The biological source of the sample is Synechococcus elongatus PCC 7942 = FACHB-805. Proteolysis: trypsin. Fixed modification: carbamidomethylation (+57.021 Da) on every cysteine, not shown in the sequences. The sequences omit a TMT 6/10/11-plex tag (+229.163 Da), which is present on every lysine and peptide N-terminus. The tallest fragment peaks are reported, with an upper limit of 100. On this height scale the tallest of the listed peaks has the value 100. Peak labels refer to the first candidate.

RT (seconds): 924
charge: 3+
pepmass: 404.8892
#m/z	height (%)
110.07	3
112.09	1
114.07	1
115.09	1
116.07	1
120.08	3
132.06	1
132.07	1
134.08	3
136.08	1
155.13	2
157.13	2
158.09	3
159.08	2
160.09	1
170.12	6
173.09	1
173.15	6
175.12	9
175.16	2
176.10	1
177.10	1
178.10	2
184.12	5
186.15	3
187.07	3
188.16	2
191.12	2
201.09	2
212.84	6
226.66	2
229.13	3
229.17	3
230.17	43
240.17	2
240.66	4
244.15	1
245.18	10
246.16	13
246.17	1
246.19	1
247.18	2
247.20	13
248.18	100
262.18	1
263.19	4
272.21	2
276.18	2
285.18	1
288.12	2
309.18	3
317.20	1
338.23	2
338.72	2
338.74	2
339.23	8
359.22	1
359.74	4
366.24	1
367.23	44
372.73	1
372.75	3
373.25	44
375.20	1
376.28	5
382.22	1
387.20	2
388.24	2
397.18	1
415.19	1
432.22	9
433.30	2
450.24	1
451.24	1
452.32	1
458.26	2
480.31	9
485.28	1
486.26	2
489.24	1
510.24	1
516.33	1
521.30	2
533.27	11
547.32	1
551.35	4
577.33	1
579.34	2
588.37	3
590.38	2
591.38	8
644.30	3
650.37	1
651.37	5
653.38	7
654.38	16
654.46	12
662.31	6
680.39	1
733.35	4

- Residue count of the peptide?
  Its length is 9 residues.

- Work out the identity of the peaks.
  H immonium at 110.07, R-NH3 immonium at 112.09, y1-NH3+ at 158.09, y1+ at 175.12, b1++ at 184.12, y2-NH3+ at 229.13, cleaved tag at 230.17, b2++ at 240.66, y2+ at 246.16, b3++ at 276.18, int. ETG at 288.12, a1+ at 339.23, b1+ at 367.23, y3+ at 375.20, b5-H2O++ at 382.22, y4-NH3+ at 415.19, y4+ at 432.22, a2+ at 452.32, b2+ at 480.31, y5+ at 533.27, b3+ at 551.35, y6-H2O+ at 644.30, y6+ at 662.31, b4+ at 680.39, y7+ at 733.35

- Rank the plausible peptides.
  HLAETGEAR
Estimated confidence: 99%

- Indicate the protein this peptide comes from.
  DUF1400 domain-containing protein (Synpcc7942_2609, Q31JY0), residues 46 to 54.

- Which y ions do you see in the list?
  y1, y2, y3, y4, y5, y6 and y7.